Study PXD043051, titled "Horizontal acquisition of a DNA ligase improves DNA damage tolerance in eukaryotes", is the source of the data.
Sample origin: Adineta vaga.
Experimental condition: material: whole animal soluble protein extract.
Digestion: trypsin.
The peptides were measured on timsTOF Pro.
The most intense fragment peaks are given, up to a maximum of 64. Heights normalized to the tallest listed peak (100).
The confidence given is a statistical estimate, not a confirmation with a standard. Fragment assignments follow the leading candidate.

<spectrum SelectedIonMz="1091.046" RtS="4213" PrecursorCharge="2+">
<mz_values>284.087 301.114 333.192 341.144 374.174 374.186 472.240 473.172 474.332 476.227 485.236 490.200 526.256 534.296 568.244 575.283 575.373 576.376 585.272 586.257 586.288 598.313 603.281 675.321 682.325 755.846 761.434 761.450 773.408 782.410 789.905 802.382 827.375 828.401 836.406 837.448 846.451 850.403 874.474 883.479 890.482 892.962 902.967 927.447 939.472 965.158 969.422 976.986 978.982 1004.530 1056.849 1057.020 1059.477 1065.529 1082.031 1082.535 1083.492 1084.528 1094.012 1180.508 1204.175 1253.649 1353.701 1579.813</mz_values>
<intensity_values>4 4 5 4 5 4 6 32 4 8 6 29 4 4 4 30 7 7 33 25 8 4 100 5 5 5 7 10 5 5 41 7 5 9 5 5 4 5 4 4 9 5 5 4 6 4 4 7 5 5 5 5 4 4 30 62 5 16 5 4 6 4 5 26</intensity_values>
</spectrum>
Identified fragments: no ion series assigned
Top hit: unidentified